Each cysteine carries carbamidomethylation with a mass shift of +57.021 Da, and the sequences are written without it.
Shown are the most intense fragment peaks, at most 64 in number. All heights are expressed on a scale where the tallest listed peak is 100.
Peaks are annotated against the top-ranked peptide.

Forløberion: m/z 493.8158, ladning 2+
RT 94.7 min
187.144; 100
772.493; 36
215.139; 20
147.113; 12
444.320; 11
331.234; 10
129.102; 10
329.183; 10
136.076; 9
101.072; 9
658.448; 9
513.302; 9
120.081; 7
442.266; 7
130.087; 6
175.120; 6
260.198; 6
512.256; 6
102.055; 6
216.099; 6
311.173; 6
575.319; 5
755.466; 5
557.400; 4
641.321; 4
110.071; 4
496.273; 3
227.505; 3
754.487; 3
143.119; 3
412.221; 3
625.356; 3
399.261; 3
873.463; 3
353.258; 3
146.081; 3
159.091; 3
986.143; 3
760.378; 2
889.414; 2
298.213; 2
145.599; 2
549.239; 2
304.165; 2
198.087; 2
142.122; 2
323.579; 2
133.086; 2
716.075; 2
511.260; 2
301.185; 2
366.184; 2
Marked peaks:
147.113 → y1 +K
260.198 → y2 +I
331.234 → y3 +A
444.320 → y4 +I
557.400 → y5 +I
658.448 → y6 +T
772.493 → y7 +N
215.139 → b2 +TL
329.183 → b3 +N
129.102 → y1-H2O
130.087 → y1-NH3
754.487 → y7-H2O
755.466 → y7-NH3
311.173 → b3-H2O
412.221 → b4-H2O
187.144 → a2
301.185 → a3
198.087 → int. NT-H2O
216.099 → int. NT
298.213 → int. IIA
399.261 → int. TIIA
442.266 → int. LNTI
Suggested sequence: TLNTIIAIK, secure, 99%
Mods: none | Monoisotopic mass: 985.6172 Da | Precursor mass error: -0.1 ppm | Bonds covered: 7 of 8 | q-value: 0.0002 | Species: Saccharomyces cerevisiae

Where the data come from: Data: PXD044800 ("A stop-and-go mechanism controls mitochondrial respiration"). Species of origin: Saccharomyces cerevisiae. Sample conditions: material: mitochondria. Digestion: trypsin. The measurements were made on Orbitrap Exploris 480.